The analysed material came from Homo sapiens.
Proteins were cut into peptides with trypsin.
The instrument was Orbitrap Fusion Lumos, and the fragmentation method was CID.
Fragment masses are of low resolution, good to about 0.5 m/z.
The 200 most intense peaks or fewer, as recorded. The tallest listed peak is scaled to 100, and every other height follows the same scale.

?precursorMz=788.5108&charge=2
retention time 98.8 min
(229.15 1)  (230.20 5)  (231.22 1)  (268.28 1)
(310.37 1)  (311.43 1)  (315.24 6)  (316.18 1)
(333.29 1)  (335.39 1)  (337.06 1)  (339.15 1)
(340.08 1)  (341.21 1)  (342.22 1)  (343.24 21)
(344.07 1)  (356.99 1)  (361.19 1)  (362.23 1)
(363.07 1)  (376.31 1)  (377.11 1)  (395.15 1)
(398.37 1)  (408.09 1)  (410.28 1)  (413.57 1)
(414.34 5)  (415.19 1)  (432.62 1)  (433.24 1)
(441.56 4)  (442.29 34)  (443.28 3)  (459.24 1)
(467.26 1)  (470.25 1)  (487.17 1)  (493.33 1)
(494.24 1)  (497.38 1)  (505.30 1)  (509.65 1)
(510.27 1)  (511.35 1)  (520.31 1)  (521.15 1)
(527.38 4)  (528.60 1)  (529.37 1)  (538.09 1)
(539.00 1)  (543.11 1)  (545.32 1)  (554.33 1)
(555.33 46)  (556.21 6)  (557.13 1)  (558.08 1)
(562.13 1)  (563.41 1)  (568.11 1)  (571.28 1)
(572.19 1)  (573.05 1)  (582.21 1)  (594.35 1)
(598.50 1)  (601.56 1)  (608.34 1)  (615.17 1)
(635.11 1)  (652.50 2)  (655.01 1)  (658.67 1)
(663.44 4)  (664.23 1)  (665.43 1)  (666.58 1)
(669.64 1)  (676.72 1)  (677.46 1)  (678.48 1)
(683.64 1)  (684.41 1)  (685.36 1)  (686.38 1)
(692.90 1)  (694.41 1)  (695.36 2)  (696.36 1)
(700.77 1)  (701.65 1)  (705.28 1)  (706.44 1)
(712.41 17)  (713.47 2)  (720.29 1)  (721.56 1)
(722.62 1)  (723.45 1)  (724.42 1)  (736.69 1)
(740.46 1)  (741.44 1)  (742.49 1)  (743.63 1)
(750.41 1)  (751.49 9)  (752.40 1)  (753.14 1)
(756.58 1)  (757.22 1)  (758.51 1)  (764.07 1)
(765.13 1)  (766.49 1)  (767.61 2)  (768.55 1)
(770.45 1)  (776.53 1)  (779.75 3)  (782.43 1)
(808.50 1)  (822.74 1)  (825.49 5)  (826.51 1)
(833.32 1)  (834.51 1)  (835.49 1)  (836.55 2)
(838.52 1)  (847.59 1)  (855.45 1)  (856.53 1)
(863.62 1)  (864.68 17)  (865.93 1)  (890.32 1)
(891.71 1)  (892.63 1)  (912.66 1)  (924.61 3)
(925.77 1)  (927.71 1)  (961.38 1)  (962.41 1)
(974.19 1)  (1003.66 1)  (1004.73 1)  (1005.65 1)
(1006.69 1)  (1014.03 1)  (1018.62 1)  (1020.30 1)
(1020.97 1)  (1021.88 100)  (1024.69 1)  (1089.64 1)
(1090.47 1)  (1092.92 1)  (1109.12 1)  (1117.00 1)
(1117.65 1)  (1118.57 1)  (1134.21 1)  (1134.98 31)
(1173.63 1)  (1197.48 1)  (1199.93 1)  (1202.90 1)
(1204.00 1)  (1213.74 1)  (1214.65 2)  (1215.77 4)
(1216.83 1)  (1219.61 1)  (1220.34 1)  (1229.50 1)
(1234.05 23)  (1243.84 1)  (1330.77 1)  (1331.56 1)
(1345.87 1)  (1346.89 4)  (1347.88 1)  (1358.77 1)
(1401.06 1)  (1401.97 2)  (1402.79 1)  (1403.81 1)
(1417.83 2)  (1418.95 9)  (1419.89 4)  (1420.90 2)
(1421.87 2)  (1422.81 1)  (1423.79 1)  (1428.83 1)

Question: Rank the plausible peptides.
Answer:
1. (+229.16)-LVLPVLPGALQAR (prob. 0.99)

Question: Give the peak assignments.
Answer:
* 555.33 = b3
* 442.29 = b2
* 343.24 = b1
* 864.68 = b6
* 712.41 = y7
* 751.49 = b5
* 315.24 = a1
* 556.21 = b3+i
* 414.34 = a2
* 825.49 = y8
* 1215.77 = y12-H2O
* 527.38 = a3
* 779.75 = p-H2O²⁺
* 924.61 = y9
* 443.28 = b2+i
* 652.50 = b4
* 713.47 = y7+i
* 752.40 = b5+i
* 826.51 = y8+i
* 925.77 = y9+i
* 1216.83 = y12-H2O+i

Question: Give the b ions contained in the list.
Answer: b1, b2, b3, b4, b5 and b6.